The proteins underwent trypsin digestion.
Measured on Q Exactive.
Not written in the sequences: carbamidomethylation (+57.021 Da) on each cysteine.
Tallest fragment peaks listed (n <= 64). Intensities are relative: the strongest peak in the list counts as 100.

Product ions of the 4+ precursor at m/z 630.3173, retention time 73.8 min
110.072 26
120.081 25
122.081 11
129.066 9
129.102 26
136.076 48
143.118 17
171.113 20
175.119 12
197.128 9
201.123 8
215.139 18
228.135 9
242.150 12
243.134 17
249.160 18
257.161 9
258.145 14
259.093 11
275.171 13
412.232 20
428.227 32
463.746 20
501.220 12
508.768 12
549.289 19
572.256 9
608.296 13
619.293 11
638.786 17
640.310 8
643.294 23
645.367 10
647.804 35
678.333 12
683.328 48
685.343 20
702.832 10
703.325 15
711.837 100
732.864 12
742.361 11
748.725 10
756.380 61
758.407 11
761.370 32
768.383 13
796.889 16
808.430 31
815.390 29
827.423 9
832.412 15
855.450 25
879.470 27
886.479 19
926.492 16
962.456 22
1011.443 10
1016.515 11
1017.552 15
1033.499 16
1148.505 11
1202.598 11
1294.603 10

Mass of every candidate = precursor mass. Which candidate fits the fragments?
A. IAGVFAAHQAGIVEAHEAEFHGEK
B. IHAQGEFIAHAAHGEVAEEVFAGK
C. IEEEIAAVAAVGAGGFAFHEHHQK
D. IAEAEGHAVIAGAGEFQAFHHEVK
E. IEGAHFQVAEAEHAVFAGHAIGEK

C (IEEEIAAVAAVGAGGFAFHEHHQK).

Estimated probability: 0.99
Labelled peaks: {"711.837": "y13++", "756.380": "b7", "683.328": "y12++", "647.804": "y11++", "761.370": "y14++", "815.390": "y6", "129.102": "y1-H2O", "110.072": "H immonium", "855.450": "b8", "120.081": "F immonium", "962.456": "y7", "412.232": "y3", "685.343": "b6", "171.113": "internal AV", "549.289": "y4", "215.139": "a2", "243.134": "b2", "143.118": "internal AV-CO", "926.492": "b9", "1033.499": "y8", "796.889": "y15++", "832.412": "y16++", "703.325": "y13-NH3++", "258.145": "y2-NH3", "275.171": "y2", "501.220": "b4", "242.150": "internal AAV", "678.333": "y5", "259.093": "internal EE", "619.293": "y10++", "1294.603": "y11", "702.832": "y13-H2O++", "129.066": "internal GA", "257.161": "y2-H2O", "228.135": "internal AVG"}